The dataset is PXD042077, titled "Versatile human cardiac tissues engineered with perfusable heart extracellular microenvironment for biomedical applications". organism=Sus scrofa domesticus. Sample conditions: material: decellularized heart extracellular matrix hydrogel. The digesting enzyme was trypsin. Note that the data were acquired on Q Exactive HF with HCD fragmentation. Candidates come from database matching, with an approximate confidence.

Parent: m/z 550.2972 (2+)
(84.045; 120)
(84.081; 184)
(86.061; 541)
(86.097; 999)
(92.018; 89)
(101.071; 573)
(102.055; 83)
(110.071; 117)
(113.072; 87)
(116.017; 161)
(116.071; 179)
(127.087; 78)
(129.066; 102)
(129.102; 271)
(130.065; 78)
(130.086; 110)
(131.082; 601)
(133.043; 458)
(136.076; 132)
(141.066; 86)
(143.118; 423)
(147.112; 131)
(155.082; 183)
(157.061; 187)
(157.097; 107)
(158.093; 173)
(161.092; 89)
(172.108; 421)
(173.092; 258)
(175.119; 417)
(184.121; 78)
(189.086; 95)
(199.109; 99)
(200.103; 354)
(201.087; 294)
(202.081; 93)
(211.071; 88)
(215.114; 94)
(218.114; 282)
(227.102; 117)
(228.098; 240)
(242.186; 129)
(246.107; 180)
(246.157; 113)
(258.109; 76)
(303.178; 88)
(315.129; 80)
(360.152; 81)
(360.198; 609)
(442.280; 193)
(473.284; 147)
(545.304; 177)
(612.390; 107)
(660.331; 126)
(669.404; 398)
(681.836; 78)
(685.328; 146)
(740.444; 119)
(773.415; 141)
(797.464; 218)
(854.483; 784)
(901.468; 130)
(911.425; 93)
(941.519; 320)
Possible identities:
1. (+57.02)-TSGGAGGLGPLR (prob. 0.85)
Formula: C45H78N16O16
Theoretical neutral mass: 1098.5782 Da
Backbone bonds with an ion: 8 of 11
Ions assigned:
(84.045; 120) = unassigned
(84.081; 184) = unassigned
(86.061; 541) = unassigned
(86.097; 999) = immonium L/I
(92.018; 89) = unassigned
(101.071; 573) = unassigned
(102.055; 83) = unassigned
(110.071; 117) = unassigned
(113.072; 87) = unassigned
(116.017; 161) = unassigned
(116.071; 179) = unassigned
(127.087; 78) = unassigned
(129.066; 102) = unassigned
(129.102; 271) = unassigned
(130.065; 78) = unassigned
(130.086; 110) = unassigned
(131.082; 601) = a1
(133.043; 458) = unassigned
(136.076; 132) = unassigned
(141.066; 86) = unassigned
(143.118; 423) = unassigned
(147.112; 131) = unassigned
(155.082; 183) = unassigned
(157.061; 187) = unassigned
(157.097; 107) = unassigned
(158.093; 173) = y1-NH3
(161.092; 89) = unassigned
(172.108; 421) = unassigned
(173.092; 258) = unassigned
(175.119; 417) = y1
(184.121; 78) = unassigned
(189.086; 95) = unassigned
(199.109; 99) = unassigned
(200.103; 354) = unassigned
(201.087; 294) = unassigned
(202.081; 93) = int. SGG
(211.071; 88) = unassigned
(215.114; 94) = unassigned
(218.114; 282) = a2
(227.102; 117) = unassigned
(228.098; 240) = b2-H2O
(242.186; 129) = unassigned
(246.107; 180) = b2
(246.157; 113) = unassigned
(258.109; 76) = unassigned
(303.178; 88) = unassigned
(315.129; 80) = unassigned
(360.152; 81) = b4
(360.198; 609) = unassigned
(442.280; 193) = y4
(473.284; 147) = unassigned
(545.304; 177) = unassigned
(612.390; 107) = y6
(660.331; 126) = unassigned
(669.404; 398) = y7
(681.836; 78) = unassigned
(685.328; 146) = unassigned
(740.444; 119) = y8
(773.415; 141) = unassigned
(797.464; 218) = y9
(854.483; 784) = y10
(901.468; 130) = unassigned
(911.425; 93) = unassigned
(941.519; 320) = y11